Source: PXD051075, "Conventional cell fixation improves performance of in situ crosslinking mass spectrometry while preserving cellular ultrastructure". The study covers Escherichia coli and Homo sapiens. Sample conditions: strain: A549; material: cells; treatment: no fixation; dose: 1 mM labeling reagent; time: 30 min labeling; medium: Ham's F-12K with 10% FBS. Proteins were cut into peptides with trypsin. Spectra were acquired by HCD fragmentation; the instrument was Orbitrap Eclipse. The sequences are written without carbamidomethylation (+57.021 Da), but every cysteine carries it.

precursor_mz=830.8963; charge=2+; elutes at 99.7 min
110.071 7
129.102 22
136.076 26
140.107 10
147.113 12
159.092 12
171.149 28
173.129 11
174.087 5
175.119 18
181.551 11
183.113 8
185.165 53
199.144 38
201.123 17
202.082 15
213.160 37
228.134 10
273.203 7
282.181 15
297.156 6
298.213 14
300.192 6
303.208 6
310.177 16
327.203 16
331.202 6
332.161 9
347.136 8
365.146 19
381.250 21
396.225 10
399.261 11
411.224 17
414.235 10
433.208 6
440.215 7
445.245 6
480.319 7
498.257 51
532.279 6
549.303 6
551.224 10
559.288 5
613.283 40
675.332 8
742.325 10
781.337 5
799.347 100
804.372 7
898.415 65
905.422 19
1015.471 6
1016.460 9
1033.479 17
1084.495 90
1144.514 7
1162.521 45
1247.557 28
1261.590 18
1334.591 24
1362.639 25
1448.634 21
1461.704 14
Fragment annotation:
y1 +K: 147.11
y2 +Y: 310.18
y3 +T: 411.22
y4 +S: 498.26
y5 +D: 613.28
y6 +E: 742.33
y7 +G: 799.35
y8 +V: 898.42
y9 +W: 1084.50
y10 +Y: 1247.56
y11 +S: 1334.59
y12 +N: 1448.63
b2 +VL: 213.16
b3 +N: 327.20
b4 +S: 414.24
y1-H2O: 129.10
y7-H2O: 781.34
b4-H2O: 396.23
b5-H2O: 559.29
a2: 185.17
NS-CO internal: 174.09
NS internal: 202.08
LN internal: 228.13
NSY-H2O internal: 347.14
NSY internal: 365.15
NSYW internal: 551.22
imm. Y: 136.08
imm. W: 159.09
Ranked matches:
1) VLNSYWVGEDSTYK (0.99)
Modifications: none
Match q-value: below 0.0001
From protein: Large ribosomal subunit protein eL15 (RPL15, P61313)
Organism: Homo sapiens
Measured neutral mass: 1659.778 Da
Order not fixed by the main ion series: V1-L2
Likely also present: VVVTVEQTEEELER (2+), giving y1 175.12, b2 199.14, b3 298.21, b4 399.26, y5 675.33, y6 804.37, y7 905.42, y8 1033.48, y9 1162.52, y10 1261.59, y11 1362.64, y12 1461.70